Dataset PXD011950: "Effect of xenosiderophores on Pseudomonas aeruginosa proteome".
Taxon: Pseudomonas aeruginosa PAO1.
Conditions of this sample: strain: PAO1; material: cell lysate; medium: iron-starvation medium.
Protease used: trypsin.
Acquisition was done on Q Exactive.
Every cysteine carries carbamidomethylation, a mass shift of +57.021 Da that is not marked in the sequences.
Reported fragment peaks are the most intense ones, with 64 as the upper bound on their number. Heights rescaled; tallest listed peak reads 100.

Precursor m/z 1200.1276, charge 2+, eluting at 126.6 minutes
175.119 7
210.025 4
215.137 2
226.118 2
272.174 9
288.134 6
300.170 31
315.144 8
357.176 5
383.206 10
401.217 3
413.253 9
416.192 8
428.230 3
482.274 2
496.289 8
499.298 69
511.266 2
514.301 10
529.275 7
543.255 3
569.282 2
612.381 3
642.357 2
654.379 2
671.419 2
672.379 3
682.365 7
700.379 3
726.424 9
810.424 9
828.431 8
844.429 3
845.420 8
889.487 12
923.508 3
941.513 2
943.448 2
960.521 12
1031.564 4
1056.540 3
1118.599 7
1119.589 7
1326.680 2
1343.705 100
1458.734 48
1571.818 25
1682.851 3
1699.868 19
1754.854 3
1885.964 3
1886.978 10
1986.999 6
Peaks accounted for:
175.119	y1
215.137	int LT
226.118	int PQ
272.174	a2
288.134	int TW
300.170	b2
315.144	int WQ
357.176	int QID
383.206	int WLT-H2O
401.217	int WLT
413.253	b3
416.192	int TWQ
428.230	int WQI
482.274	y5-NH3
496.289	b4-H2O
499.298	y5
514.301	b4
529.275	int LTWQ
543.255	int WQID
612.381	y6
682.365	b5-H2O
700.379	b5
726.424	y7
810.424	b6-H2O
828.431	b6
889.487	y8
923.508	b7-H2O
941.513	b7
960.521	y9
1031.564	y10
1056.540	b8
1118.599	y11
1326.680	y13-NH3
1343.705	y13
1458.734	y14
1571.818	y15
1682.851	y16-NH3
1699.868	y16
1885.964	y17
1986.999	y18
Peptide candidates:
1) LWLTWQIDPQSAAYNIPGGLR | near certain
Mods: none; Error: -1.1 ppm; Matched intensity: 91%; Cleavages seen: 15 of 20; Taxon: Pseudomonas aeruginosa; Precursor neutral mass: 2398.241 Da; Order not shown by the fragments: L1-W2, P9-Q10, P17-L20